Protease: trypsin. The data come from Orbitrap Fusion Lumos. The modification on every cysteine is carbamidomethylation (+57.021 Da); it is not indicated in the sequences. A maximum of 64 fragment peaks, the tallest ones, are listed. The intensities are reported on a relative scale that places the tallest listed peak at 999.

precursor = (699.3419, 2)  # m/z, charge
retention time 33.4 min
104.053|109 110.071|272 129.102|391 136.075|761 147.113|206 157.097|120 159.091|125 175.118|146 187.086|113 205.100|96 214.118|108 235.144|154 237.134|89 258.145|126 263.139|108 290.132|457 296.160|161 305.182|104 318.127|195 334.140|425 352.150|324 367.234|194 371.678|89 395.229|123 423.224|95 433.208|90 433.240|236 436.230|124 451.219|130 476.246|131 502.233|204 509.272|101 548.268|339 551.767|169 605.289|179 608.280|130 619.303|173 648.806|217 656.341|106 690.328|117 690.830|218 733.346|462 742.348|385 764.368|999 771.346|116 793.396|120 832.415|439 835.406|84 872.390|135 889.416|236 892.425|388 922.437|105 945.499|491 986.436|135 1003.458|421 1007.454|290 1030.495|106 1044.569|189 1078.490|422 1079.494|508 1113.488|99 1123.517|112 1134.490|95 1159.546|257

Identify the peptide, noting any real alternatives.
[Gln->pyro-Glu]-QALVNFHESNQK
Estimated probability: 99%

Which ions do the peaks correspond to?
110.071,Imm-H
129.102,y1-H2O
147.113,y1
258.145,y2-NH3
296.160,b3
367.234,a4
371.678,y6++
395.229,b4
476.246,y4
502.233,y8++
509.272,b5
551.767,y9++
605.289,y5
656.341,b6
690.830,parent-NH3++
742.348,y6
793.396,b7
872.390,y7-NH3
889.416,y7
922.437,b8
986.436,y8-NH3
1003.458,y8
1123.517,b10

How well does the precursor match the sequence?
-3.1 ppm, based on a calculated m/z of 699.3440.

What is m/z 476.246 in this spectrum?
What appears at m/z 476.246 is y4, namely the last 4 residues (SNQK), charge 1+.

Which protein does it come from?
Uncharacterized protein (CUB97_09340, A0A2M8MB08), residues 828 to 839.

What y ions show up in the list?
y1, y4, y5, y6, y7, y8 and y9.